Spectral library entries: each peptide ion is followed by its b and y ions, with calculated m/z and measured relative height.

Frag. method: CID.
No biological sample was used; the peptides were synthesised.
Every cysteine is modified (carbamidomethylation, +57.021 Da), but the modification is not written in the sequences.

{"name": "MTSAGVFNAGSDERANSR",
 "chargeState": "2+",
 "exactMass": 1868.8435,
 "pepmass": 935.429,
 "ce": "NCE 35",
 "mz": [376.19,447.23,448.19,531.75,547.25,588.77,603.33,662.31,694.32,712.32,732.37,740.35,747.84,775.87,804.86,808.37,819.38,847.40,848.37,869.91,879.40,991.46,1023.46,1062.49,1138.48,1176.54,1267.53,1323.60,1423.63,1479.69,1494.66,1608.71,1695.74],
 "y": [20,120,30,30,30,30,180,50,40,70,999,50,10,80,10,40,160,30,30,80,90,60,20,50,230,20,30,30,60,20,30,30,50],
 "ann": ["y3","y4","b5","y10 2+","b6","y11 2+","y5","y12 2+","b7","b14 2+","y6","y14 2+","b15 2+","y15 2+","b16 2+","b8","y16 2+","y7","b17 2+","y17 2+","b9","y9","b11","y10","b12","y11","b13","y12","b14","y14","b15","b16","b17"]}

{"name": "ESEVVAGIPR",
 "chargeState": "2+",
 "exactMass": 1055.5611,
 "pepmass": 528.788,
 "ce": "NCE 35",
 "mz": [175.12,217.08,272.17,346.12,356.23,385.26,420.75,442.28,445.19,464.27,513.31,544.26,612.38,615.30,672.32,711.45,785.40,840.49,882.46],
 "y": [50,20,839,70,10,190,30,969,150,10,999,170,769,320,90,140,410,60,10],
 "ann": ["y1","b2","y2","b3","y7 2+","y3","y8 2+","y4","b4","y9 2+","y5","b5","y6","b6","b7","y7","b8","y8","b9"]}

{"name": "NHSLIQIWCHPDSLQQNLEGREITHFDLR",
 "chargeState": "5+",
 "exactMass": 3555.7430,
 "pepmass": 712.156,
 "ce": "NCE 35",
 "mz": [252.11,275.65,288.20,339.14,344.18,403.23,403.73,451.25,452.23,458.24,501.24,515.77,530.25,533.95,550.30,565.31,567.94,576.78,593.82,610.63,619.32,622.33,645.31,653.32,657.01,686.02,687.36,691.33,693.37,724.37,729.03,743.39,751.35,756.72,788.40,791.05,794.87,800.42,802.40,806.45,843.08,851.41,855.75,864.44,886.09,901.49,915.44,917.77,923.79,928.47,955.47,957.47,979.47,985.02,992.53,998.15,1003.16,1028.53,1030.53,1036.49,1086.05,1134.57,1152.56,1157.56,1203.10],
 "y": [242,30,999,61,61,30,61,91,121,30,30,30,61,121,212,121,121,61,61,91,151,212,303,61,182,272,878,454,272,91,61,272,242,605,151,121,212,666,272,454,363,242,515,394,242,91,182,939,151,121,151,151,242,61,394,121,61,121,61,363,91,182,61,30,91],
 "ann": ["b2","y4 2+","y2","b3","y5 2+","y3","b7 2+","y7 2+","b4","y11 3+","b12 3+","y8 2+","b13 3+","y13 3+","y4","b5","b14 3+","b9 2+","y9 2+","b15 3+","y15 3+","y10 2+","b10 2+","b16 3+","y16 3+","y17 3+","y5","b17 3+","b6","y18 3+","b18 3+","y12 2+","b12 2+","y19 3+","y6","b20 3+","b13 2+","y13 2+","y20 3+","b7","b21 3+","b14 2+","y21 3+","y14 2+","b22 3+","y7","b15 2+","y22 3+","b23 3+","y15 2+","y23 3+","b24 3+","b16 2+","y16 2+","b8","y24 3+","b25 3+","y17 2+","y8","b17 2+","y18 2+","y19 2+","b9","b19 2+","y20 2+"]}

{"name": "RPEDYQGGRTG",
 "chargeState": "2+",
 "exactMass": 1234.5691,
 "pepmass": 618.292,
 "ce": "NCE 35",
 "mz": [254.16,383.20,447.23,491.71,498.23,530.25,540.24,575.29,580.78,661.29,738.35,789.35,846.37,853.38,903.40,982.42,1079.48],
 "y": [70,60,30,20,659,290,100,10,70,50,999,100,50,210,60,70,150],
 "ann": ["b2","b3","y5","y9 2+","b4","b9 2+","y10 2+","y6","b10 2+","b5","y7","b6","b7","y8","b8","y9","y10"]}

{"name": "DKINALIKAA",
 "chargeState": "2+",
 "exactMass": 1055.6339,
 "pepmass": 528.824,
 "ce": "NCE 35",
 "mz": [161.09,244.13,271.65,289.19,357.21,384.73,402.27,407.26,448.78,471.26,484.30,515.36,542.29,586.39,655.38,700.44,768.46,813.52,896.56],
 "y": [50,170,30,320,230,30,160,10,50,509,999,150,90,140,220,599,829,549,280],
 "ann": ["y2","b2","b5 2+","y3","b3","b7 2+","y4","y8 2+","b8 2+","b4","b9 2+","y5","b5","y6","b6","y7","b7","y8","b8"]}

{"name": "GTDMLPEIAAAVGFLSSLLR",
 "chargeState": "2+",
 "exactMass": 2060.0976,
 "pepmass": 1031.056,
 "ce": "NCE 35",
 "mz": [401.29,405.14,488.32,518.23,575.35,688.44,744.32,772.45,828.99,835.50,857.41,892.53,894.51,928.44,991.59,999.48,1002.55,1062.63,1070.52,1133.67,1169.59,1204.70,1226.61,1317.79,1373.68,1446.83,1486.76,1543.88,1573.79,1656.97,1660.83,1886.99],
 "y": [30,20,170,170,200,140,20,110,90,300,140,999,60,140,370,190,20,350,150,340,440,390,140,60,80,20,110,789,100,20,10,20],
 "ann": ["y3","b4","y4","b5","y5","y6","b7","y15 2+","y16 2+","y7","b8","y8","y17 2+","b9","y9","b10","y19 2+","y10","b11","y11","b12","y12","b13","y13","b14","y14","b15","y15","b16","y16","b17","b19"]}

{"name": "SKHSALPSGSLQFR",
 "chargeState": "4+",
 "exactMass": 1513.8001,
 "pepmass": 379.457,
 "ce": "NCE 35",
 "mz": [161.60,175.12,216.13,225.63,282.17,312.68,318.17,322.19,325.68,354.20,355.86,361.20,398.55,404.72,433.23,433.90,446.24,447.57,450.25,476.75,533.29,563.33,597.32],
 "y": [14,28,55,139,153,97,153,666,42,14,291,69,389,42,264,14,14,28,999,819,444,69,55],
 "ann": ["y2 2+","y1","b2","y3 2+","y4 2+","b6 2+","b10 3+","y2","y5 2+","y6 2+","b11 3+","b7 2+","b12 3+","b8 2+","b9 2+","y12 3+","y8 2+","b13 3+","y3","b10 2+","b11 2+","y4","b12 2+"]}

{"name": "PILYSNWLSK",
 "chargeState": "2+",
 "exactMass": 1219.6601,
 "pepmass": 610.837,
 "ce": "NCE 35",
 "mz": [211.14,234.14,324.23,347.23,487.29,505.77,533.31,562.31,574.32,647.35,688.37,734.38,874.45,897.45,987.53,1010.53,1074.56,1123.61],
 "y": [250,50,190,30,90,30,40,20,70,80,30,350,40,569,30,999,20,60],
 "ann": ["b2","y2","b3","y3","b4","y8 2+","y4","y9 2+","b5","y5","b6","y6","b7","y7","b8","y8","b9","y9"]}

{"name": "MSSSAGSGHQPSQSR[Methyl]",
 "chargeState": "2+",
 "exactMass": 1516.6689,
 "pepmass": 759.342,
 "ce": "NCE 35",
 "mz": [276.17,306.11,393.14,455.73,491.26,527.75,563.27,588.31,606.79,608.23,650.31,665.26,693.82,716.37,802.31,853.43,910.45,930.37,997.48,1054.50,1125.54,1212.57,1242.52,1329.55],
 "y": [20,10,10,10,20,90,110,999,110,10,150,10,110,350,190,110,100,509,70,190,30,10,30,10],
 "ann": ["y2","b3","b4","y8 2+","y4","y10 2+","y11 2+","y5","y12 2+","b7","y13 2+","b8","y14 2+","y6","b9","y7","y8","b10","y9","y10","y11","y12","b13","b14"]}

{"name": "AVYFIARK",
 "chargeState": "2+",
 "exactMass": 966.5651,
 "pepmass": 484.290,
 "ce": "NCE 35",
 "mz": [147.11,171.11,303.21,317.71,334.18,374.25,399.24,448.77,487.34,594.33,634.40,797.47,821.47],
 "y": [10,50,30,30,110,160,999,100,70,20,340,310,60],
 "ann": ["y1","b2","y2","y5 2+","b3","y3","y6 2+","y7 2+","y4","b5","y5","y6","b7"]}

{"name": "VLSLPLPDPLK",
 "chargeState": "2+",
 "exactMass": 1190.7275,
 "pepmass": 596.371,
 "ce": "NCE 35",
 "mz": [213.16,300.19,357.25,390.24,413.28,490.29,569.33,623.41,682.41,779.47,835.49,892.55,979.58,1045.63],
 "y": [80,90,60,50,120,10,70,30,10,999,50,40,340,10],
 "ann": ["b2","b3","y3","y7 2+","b4","y9 2+","y5","b6","y6","y7","b8","y8","y9","b10"]}

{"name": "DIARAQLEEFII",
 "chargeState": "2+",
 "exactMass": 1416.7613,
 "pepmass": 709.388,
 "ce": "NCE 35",
 "mz": [245.19,392.25,513.76,521.30,587.30,643.84,650.34,655.35,763.42,768.44,897.48,1026.52,1173.59],
 "y": [10,10,30,20,509,999,20,20,10,30,40,60,160],
 "ann": ["y2","y3","b9 2+","y4","b10 2+","b11 2+","y5","b6","y6","b7","b8","b9","b10"]}